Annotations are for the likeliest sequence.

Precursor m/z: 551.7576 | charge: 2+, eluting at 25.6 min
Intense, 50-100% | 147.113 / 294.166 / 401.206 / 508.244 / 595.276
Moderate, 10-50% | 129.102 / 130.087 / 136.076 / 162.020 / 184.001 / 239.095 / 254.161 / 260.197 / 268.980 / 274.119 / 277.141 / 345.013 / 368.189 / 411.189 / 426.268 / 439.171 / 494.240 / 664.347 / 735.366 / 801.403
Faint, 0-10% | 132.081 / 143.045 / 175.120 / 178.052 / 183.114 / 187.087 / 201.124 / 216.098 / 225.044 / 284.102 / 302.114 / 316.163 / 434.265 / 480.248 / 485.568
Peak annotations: y1-H2O 129.102; y1-NH3 130.087; y1 147.113; RP internal 254.161; y2 260.197; a2 274.119; b2-H2O 284.102; HR internal 294.166; b2 302.114; y6(2+) 401.206; y3 411.189; b3 439.171; WHR internal 480.248; y7(2+) 494.240; y4 508.244; b4 595.276; y5 664.347; y6 801.403
Likeliest peptide: DWHRPC(+47.98)LK [90%]
Chemical formula: C47H71N15O14S
Error: -1.7 ppm
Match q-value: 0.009
Source protein: Cysteine-rich protein 1 (CRIP1, P50238)
Organism: Homo sapiens
Observed mass: 1101.501 Da

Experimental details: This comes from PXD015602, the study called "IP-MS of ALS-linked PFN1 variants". Sample species: Homo sapiens. Enzymatic digestion was performed using trypsin. Mass spectrometer Q Exactive, fragmentation HCD.